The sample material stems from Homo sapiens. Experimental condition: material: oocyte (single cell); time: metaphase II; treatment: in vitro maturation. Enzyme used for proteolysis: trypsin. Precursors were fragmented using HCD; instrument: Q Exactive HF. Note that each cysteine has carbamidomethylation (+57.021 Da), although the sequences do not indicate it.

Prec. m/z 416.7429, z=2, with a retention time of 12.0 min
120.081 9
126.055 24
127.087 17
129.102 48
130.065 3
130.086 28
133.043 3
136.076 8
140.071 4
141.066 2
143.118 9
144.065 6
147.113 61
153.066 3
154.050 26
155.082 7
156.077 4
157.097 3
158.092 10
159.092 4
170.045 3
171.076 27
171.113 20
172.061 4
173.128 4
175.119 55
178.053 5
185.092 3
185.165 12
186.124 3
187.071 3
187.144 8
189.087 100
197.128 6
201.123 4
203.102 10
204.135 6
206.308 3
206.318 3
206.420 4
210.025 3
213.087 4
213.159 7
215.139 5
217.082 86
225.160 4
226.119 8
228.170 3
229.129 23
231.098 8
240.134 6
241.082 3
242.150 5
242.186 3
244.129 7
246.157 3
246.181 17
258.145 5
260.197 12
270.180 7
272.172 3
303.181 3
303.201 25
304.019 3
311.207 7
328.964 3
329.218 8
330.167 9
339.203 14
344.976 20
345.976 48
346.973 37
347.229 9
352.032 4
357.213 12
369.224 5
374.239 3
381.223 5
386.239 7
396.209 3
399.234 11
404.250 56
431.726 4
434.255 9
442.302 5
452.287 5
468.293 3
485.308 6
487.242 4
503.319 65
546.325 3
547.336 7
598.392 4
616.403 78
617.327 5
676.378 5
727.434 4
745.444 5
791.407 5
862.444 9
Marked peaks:
y1: 147.113
y2: 260.197
y3: 347.229
y4: 404.250
y5: 503.319
y6: 616.403
y7: 745.444
b2: 217.082
b3: 330.167
y1-H2O: 129.102
y1-NH3: 130.086
y2-H2O: 242.186
y3-H2O: 329.218
y4-H2O: 386.239
y5-H2O: 485.308
y6-H2O: 598.392
y7-H2O: 727.434
a2: 189.087
int(VG): 157.097
int(SI-CO): 173.128
int(IV-CO): 185.165
int(SI): 201.123
int(IV): 213.159
int(VGS-H2O): 226.119
int(GSI-H2O): 240.134
int(VGS): 244.129
int(GSI): 258.145
int(IVG): 270.180
int(IVGS): 357.213
Possible identities:
- SEIVGSIK	99%
PTMs: none; Elemental formula: C36H65N9O13; Calculated monoisotopic mass: 831.4702 Da; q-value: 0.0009; Source protein: AP-1 complex subunit mu-1 (AP1M1, Q9BXS5); Residues: 192-199; Neutral mass: 831.471 Da
Probable second peptide in the scan: GPTEADELMKR [z=3] - b2 155.082, y1 175.119, y3 434.255, y4 547.336, y5 676.378, y6 791.407, y7 862.444